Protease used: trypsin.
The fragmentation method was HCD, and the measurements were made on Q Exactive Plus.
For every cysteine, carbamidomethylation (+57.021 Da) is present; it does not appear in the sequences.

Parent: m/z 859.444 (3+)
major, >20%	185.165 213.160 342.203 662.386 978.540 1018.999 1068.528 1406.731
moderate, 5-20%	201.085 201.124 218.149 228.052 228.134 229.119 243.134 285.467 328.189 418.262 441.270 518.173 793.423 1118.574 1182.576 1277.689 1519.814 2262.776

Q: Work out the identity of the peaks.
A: 185.165: a(2); 201.085: AE internal; 201.124: y(2)-17; 213.160: b(2); 218.149: y(2); 229.119: EV internal; 243.134: IE internal; 342.203: b(3); 418.262: y(4); 441.270: b(4); 662.386: y(6); 793.423: y(7); 978.540: y(9); 1018.999: y(19)^2+; 1068.528: y(20)^2+; 1182.576: y(22)^2+; 1277.689: y(12); 1406.731: y(13); 1519.814: y(14)

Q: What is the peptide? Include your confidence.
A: VIEVVSDDAELEGEIGKMPFSIAK (almost certain, 99%)

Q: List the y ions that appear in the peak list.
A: y2, y4, y6, y7, y9, y12, y13, y14, y19, y20 and y22.

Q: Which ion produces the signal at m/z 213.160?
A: That peak, m/z 213.160, is b(2): the first 2 residues (VI), charge 1+.